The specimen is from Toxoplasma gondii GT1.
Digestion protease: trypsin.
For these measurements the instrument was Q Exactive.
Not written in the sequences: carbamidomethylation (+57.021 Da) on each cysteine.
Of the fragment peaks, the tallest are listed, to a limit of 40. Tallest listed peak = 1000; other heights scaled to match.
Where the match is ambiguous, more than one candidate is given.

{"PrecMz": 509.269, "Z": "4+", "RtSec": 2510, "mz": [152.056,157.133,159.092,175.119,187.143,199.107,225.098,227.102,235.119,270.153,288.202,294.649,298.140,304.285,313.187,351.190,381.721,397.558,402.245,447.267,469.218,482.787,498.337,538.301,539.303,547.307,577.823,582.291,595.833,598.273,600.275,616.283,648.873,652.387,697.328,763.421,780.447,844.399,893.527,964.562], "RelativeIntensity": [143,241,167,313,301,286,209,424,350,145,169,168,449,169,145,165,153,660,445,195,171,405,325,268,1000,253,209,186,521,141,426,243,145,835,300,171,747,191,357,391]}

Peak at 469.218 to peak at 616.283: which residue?
Gap 147.065: phenylalanine (F), residue mass 147.068.

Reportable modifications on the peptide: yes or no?
Modifications to report: none.

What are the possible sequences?
FPHSFLDPEALQLHNLR (secure)

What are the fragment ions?
175.119 [y_1] | 199.107 [PE-CO internal] | 225.098 [HS internal] | 227.102 [PE internal] | 235.119 [PH internal] | 270.153 [y_4 2+] | 288.202 [y_2] | 298.140 [PEA internal] | 313.187 [ALQ internal] | 397.558 [y_10 3+] | 402.245 [y_3] | 447.267 [y_7 2+] | 469.218 [b_4] | 482.787 [y_8 2+] | 538.301 [y_9-H2O 2+] | 539.303 [y_4] | 547.307 [y_9 2+] | 595.833 [y_10 2+] | 598.273 [b_5-H2O] | 616.283 [b_5] | 652.387 [y_5] | 697.328 [PHSFLD internal] | 763.421 [y_6-NH3] | 780.447 [y_6] | 844.399 [b_7] | 893.527 [y_7] | 964.562 [y_8]

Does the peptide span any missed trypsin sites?
The peptide contains none.

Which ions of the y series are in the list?
y1, y2, y3, y4, y5, y6, y7, y8, y9 and y10.

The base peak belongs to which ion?
m/z 539.303 represents y_4, namely the last 4 residues (HNLR), charge 1+.